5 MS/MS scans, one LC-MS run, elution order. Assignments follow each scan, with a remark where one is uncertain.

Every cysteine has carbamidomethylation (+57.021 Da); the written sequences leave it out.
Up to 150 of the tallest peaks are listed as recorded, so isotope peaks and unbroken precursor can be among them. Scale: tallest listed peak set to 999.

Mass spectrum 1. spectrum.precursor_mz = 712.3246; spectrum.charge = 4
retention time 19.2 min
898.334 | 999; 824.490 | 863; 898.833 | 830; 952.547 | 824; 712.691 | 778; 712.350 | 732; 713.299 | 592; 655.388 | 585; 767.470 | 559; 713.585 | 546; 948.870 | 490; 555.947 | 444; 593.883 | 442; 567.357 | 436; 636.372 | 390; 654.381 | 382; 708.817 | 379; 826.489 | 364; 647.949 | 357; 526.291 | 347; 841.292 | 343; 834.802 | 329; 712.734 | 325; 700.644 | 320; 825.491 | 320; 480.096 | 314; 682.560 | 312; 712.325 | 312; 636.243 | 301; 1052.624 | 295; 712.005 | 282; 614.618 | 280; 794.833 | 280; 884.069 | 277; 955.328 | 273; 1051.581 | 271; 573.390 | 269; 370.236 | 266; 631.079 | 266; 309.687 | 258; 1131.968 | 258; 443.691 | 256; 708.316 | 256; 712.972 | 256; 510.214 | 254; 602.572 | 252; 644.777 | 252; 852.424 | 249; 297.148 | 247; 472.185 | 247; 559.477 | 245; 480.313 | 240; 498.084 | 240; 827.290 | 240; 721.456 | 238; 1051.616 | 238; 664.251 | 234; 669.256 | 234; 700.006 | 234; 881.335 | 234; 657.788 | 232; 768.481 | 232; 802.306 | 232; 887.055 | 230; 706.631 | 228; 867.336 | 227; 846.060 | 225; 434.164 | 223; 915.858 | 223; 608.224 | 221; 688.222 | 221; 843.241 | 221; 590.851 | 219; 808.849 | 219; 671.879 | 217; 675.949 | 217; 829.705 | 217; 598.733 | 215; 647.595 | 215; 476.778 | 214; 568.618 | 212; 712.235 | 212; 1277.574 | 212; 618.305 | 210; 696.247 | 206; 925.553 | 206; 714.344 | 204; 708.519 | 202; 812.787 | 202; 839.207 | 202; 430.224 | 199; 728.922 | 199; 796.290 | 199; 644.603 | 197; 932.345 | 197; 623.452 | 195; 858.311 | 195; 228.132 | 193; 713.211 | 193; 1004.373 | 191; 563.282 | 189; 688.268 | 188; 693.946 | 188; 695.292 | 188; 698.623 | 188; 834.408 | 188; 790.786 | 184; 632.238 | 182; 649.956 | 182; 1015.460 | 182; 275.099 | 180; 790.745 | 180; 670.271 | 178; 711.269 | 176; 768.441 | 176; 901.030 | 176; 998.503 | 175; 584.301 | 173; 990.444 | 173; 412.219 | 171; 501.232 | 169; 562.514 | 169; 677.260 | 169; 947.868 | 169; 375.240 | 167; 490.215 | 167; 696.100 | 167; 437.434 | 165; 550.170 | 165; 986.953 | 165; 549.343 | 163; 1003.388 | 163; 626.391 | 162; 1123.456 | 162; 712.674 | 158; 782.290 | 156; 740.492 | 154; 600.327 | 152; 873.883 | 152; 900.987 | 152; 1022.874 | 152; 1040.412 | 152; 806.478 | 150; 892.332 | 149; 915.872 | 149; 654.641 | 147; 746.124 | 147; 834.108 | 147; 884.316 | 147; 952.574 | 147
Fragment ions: 434.164: y7++, 476.778: b9++, 549.343: b5-H2O, 567.357: b5, 626.391: a6, 636.372: b6-H2O, 654.381: b6, 693.946: y17+++, 712.325: precursor++++, 767.470: b7, 790.786: y12++, 806.478: b8-H2O, 824.490: b8, 825.491: b8 M+1, 898.334: y14++, 898.833: y14++ M+1, 915.872: y15-CH4SO++, 947.868: y15++, 952.547: b9, 1003.388: y16-NH3++, 1004.373: y8, 1040.412: y17++, 1051.616: b10, 1052.624: b10 M+1
Proposed peptide: IRPISSIGQVQSYM(+15.99)EHHCNN(+0.98)STDR [40%] / IRPISSIGQVQSYM(+15.99)EHHCN(+0.98)NSTDR [40%] / anything else [20%]

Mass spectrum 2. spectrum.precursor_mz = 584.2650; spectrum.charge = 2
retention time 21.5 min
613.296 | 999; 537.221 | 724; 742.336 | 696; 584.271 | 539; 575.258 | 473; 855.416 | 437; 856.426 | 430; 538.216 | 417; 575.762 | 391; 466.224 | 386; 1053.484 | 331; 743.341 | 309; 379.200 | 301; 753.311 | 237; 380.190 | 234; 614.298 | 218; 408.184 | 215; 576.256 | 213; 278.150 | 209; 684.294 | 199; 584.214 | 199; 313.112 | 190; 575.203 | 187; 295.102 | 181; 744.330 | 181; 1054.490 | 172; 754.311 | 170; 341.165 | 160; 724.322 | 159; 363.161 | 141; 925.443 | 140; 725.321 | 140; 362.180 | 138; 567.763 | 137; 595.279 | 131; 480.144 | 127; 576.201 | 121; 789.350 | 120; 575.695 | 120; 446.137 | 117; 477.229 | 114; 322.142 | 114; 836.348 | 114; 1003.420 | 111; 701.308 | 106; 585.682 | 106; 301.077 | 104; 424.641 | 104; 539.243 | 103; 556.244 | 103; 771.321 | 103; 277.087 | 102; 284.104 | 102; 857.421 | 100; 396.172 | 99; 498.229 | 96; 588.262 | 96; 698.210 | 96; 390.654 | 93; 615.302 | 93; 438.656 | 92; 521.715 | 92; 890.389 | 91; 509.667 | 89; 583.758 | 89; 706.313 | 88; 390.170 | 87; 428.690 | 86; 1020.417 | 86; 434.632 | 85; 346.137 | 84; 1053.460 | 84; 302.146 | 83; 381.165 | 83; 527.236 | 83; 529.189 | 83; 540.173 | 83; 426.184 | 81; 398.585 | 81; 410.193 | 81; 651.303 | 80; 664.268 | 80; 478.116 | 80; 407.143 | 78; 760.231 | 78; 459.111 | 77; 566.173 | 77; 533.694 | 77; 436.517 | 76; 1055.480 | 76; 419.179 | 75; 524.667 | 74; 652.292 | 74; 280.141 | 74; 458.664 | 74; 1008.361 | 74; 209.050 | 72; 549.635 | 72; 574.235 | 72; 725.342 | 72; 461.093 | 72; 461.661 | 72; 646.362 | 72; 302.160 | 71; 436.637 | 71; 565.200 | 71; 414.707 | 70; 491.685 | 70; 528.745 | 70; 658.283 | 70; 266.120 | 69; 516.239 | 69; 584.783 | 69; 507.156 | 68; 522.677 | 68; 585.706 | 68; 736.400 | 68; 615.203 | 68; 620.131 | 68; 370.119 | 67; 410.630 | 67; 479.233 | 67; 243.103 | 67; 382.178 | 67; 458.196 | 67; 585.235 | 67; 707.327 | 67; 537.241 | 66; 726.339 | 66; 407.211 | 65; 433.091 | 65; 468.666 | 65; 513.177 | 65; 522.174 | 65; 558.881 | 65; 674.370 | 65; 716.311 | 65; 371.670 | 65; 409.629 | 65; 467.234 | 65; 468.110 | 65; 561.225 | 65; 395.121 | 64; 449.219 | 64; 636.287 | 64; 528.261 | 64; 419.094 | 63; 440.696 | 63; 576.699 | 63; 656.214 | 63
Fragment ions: 209.050: b2-NH3, 278.150: y2, 295.102: b3-H2O, 313.112: b3, 362.180: y3-NH3, 363.161: y6-NH3++, 371.670: y6++, 379.200: y3, 408.184: b4-H2O, 466.224: y4, 477.229: int. SLEF, 527.236: y9-NH3++, 537.221: b5-H2O, 538.216: b5-NH3, 575.258: precursor-H2O++, 575.762: precursor-H2O++ M+1, 595.279: y5-H2O, 613.296: y5, 614.298: y5 M+1, 615.302: y5 M+2, 684.294: b6-H2O, 724.322: y6-H2O, 725.321: y6-H2O M+1, 742.336: y6, 743.341: y6 M+1, 771.321: b7-H2O, 789.350: b7, 855.416: y7, 856.426: y7 M+1, 890.389: b8, 925.443: y8-NH3, 1003.420: b9-H2O, 1053.484: y9-NH3, 1054.490: y9-NH3 M+1
Proposed peptide: N(-17.03)QSLEFSTMK [55%] / NQ(-17.03)SLEFSTMK [20%] / anything else [25%]

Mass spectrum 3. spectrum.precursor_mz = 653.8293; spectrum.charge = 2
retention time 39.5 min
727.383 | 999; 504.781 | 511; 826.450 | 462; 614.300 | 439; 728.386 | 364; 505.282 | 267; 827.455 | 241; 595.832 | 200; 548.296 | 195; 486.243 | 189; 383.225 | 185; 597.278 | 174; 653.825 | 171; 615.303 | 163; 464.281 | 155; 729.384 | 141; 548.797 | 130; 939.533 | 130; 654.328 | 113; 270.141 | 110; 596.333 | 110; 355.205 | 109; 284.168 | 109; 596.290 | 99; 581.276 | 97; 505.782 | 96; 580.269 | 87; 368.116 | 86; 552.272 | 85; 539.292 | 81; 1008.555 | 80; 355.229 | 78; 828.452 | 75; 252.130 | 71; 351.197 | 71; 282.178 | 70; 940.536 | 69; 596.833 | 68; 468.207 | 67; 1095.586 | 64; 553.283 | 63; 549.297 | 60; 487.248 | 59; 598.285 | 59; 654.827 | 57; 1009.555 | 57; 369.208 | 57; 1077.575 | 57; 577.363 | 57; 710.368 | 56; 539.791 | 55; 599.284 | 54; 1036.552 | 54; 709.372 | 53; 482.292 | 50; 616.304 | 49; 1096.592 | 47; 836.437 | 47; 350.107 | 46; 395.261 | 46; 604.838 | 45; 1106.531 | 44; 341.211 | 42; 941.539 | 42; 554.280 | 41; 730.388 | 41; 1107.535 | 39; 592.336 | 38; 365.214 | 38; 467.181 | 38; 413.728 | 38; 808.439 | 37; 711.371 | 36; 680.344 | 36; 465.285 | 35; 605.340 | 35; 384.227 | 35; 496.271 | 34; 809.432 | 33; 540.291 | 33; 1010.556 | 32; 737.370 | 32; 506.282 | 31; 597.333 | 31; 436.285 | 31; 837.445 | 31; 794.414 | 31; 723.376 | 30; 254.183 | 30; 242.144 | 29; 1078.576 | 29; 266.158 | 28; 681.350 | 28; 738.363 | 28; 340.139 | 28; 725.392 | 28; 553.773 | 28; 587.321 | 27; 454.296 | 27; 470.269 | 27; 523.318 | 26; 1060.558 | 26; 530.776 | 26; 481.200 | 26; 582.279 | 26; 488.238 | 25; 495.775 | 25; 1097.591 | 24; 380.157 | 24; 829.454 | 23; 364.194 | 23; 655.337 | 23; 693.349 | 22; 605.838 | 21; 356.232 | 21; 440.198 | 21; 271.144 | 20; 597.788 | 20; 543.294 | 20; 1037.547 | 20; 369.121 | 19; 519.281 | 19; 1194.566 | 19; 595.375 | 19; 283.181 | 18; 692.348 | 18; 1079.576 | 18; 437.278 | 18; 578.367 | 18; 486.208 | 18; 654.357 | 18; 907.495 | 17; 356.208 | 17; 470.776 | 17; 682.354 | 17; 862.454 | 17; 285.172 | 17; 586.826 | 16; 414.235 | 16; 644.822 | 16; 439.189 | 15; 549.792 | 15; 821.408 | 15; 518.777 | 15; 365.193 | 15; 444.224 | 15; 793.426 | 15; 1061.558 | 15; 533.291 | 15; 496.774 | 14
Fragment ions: 266.158: y2-H2O, 270.141: b3-H3PO4, 271.144: b3-H3PO4 M+1, 284.168: y2, 285.172: y2 M+1, 340.139: int. MAH, 341.211: int. VIQ, 350.107: b3-H2O, 355.205: y3, 356.208: y3 M+1, 364.194: y6++, 368.116: b3, 369.121: b3 M+1, 380.157: int. S(+79.97)LV, 383.225: b4-H3PO4, 384.227: b4-H3PO4 M+1, 413.728: y7++, 444.224: int. IQMA, 454.296: int. LVIQ, 467.181: int. SS(+79.97)LV, 470.269: y8++, 481.200: b4, 482.292: b5-H3PO4, 486.243: y4, 487.248: y4 M+1, 504.781: y9-H3PO4++, 505.282: y9-H3PO4++ M+1, 505.782: y9-H3PO4++ M+2, 506.282: y9-H3PO4++ M+3, 548.296: y10-H3PO4++, 548.797: y10-H3PO4++ M+1, 549.297: y10-H3PO4++ M+2, 552.272: a5, 553.773: y9++, 580.269: b5, 595.375: b6-H3PO4, 597.278: y5-NH3, 598.285: y5-NH3 M+1, 604.838: precursor-H3PO4++, 605.340: precursor-H3PO4++ M+1, 605.838: precursor-H3PO4++ M+2, 614.300: y5, 615.303: y5 M+1, 616.304: y5 M+2, 644.822: precursor-H2O++, 653.825: precursor++, 654.328: precursor++ M+1, 654.827: precursor++ M+2, 693.349: b6, 727.383: y6, 728.386: y6 M+1, 729.384: y6 M+2, 730.388: y6 M+3, 821.408: b7, 826.450: y7, 827.455: y7 M+1, 828.452: y7 M+2, 829.454: y7 M+3, 939.533: y8, 940.536: y8 M+1, 941.539: y8 M+2, 1008.555: y9-H3PO4, 1009.555: y9-H3PO4 M+1, 1010.556: y9-H3PO4 M+2, 1095.586: y10-H3PO4, 1096.592: y10-H3PO4 M+1, 1097.591: y10-H3PO4 M+2, 1106.531: y9, 1107.535: y9 M+1
Proposed peptide: LSS(+79.97)LVIQMAHK [99%]

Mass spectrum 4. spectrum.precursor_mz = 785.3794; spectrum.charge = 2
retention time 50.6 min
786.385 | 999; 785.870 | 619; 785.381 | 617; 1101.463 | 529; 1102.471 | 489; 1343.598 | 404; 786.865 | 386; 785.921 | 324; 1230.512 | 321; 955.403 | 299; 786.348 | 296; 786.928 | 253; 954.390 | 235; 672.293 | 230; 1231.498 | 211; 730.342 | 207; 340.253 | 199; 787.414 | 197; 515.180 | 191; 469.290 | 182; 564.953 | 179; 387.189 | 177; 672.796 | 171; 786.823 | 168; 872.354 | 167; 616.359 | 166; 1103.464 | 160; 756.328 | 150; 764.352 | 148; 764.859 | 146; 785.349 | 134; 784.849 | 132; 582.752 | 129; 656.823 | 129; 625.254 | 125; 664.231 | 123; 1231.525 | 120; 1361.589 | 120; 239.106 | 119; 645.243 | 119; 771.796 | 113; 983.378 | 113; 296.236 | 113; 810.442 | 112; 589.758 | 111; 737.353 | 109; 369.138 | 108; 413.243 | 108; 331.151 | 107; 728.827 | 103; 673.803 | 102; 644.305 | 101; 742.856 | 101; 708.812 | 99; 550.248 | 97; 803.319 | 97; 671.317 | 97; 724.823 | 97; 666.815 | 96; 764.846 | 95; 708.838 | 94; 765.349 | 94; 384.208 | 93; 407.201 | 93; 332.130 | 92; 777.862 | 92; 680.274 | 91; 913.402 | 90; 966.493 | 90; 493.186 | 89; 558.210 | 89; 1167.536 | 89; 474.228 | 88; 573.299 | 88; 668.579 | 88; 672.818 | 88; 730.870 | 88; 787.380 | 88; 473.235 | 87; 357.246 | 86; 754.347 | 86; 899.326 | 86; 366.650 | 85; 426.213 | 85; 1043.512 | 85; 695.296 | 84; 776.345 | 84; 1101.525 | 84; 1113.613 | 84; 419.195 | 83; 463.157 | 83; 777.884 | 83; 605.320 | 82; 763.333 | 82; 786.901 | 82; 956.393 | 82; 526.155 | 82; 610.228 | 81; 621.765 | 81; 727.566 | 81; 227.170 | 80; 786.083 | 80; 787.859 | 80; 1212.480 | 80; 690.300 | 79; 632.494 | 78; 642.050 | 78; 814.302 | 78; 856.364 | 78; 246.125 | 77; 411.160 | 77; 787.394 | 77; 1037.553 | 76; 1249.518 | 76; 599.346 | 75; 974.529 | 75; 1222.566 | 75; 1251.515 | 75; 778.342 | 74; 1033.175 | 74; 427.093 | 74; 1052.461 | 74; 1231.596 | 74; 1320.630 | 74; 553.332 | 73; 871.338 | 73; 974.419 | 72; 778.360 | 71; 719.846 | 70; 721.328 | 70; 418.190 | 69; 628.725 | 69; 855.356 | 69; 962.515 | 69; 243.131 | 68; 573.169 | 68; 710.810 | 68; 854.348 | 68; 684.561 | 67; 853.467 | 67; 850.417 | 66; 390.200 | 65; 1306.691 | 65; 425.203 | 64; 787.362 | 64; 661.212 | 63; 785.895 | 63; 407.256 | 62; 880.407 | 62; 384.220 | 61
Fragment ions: 227.170: b2, 340.253: b3, 469.290: b4, 473.235: int. LEFT(-18.01), 550.248: y4-H2O, 616.359: b5, 672.293: y11++, 672.796: y11++ M+1, 728.827: y12++, 756.328: y6, 954.390: y8, 1101.463: y9, 1102.471: y9 M+1, 1212.480: y10-H2O, 1230.512: y10, 1231.525: y10 M+1, 1343.598: y11
Proposed peptide: LLLEFT(-18.01)DTSYEEK [35%] / LLLEFTD(-18.01)TSYEEK [25%] / LLLEFTDTSYEE(-18.01)K [10%] / LLLEFTDTSYE(-18.01)EK [10%] / anything else [20%]

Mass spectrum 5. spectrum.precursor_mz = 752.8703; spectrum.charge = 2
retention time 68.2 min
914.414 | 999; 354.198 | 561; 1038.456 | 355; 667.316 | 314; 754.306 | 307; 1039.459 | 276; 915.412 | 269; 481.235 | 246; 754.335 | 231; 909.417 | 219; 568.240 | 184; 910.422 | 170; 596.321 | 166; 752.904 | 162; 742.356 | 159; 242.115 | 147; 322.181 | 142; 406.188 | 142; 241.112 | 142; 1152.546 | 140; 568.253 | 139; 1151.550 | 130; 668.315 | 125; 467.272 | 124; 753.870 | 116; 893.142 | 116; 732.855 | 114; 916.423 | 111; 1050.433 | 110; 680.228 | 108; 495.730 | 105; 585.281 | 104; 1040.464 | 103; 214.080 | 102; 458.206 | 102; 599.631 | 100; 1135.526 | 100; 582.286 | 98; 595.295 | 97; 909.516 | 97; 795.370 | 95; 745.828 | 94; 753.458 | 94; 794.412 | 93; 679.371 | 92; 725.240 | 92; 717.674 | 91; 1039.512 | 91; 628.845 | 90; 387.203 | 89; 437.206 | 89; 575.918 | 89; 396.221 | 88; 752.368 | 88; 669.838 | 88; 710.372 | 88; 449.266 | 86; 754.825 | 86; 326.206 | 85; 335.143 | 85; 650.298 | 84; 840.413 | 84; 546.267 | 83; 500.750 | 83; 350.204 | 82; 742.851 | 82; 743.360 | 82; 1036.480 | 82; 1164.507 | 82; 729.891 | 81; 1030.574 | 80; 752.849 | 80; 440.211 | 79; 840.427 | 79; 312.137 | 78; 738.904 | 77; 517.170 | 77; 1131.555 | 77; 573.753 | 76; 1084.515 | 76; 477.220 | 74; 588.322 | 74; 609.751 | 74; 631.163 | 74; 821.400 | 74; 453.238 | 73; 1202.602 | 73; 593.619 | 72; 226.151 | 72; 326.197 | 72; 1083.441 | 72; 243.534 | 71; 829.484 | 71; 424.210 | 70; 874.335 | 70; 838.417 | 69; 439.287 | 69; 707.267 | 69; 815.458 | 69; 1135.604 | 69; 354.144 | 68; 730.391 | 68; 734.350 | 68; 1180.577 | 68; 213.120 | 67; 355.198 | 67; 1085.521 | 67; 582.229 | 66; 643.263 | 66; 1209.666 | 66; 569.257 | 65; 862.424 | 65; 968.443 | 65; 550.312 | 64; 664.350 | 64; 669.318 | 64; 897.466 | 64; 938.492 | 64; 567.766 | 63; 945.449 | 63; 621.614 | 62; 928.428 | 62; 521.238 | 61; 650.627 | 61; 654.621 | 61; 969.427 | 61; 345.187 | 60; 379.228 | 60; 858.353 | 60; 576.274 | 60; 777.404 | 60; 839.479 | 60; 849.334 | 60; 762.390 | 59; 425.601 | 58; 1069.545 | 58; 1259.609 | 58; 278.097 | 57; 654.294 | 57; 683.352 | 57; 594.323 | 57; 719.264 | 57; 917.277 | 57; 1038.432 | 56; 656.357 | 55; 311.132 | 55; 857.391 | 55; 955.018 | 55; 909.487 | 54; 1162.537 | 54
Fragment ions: 213.120: a2, 241.112: b2, 322.181: y2, 326.206: a3, 354.198: b3, 355.198: b3 M+1, 437.206: y3, 449.266: b4-H2O, 567.766: y9-NH3++, 568.253: y4, 569.257: y4 M+1, 576.274: y9++, 596.321: b5, 650.298: y5-NH3, 667.316: y5, 668.315: y5 M+1, 669.318: y5 M+2, 710.372: b6, 795.370: y6, 821.400: b7-NH3, 838.417: b7, 909.417: y7, 910.422: y7 M+1, 1038.456: y8, 1039.459: y8 M+1, 1040.464: y8 M+2, 1151.550: y9, 1152.546: y9 M+1
Proposed peptide: (+26.02)-VDIIENQVMDFR [85%] / anything else [15%]

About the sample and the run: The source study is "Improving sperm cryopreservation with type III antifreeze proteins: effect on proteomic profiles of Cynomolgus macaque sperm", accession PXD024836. Recorded for this sample: organism: Macaca fascicularis; material: sperm. Digestion protease: trypsin. MS used: timsTOF Pro.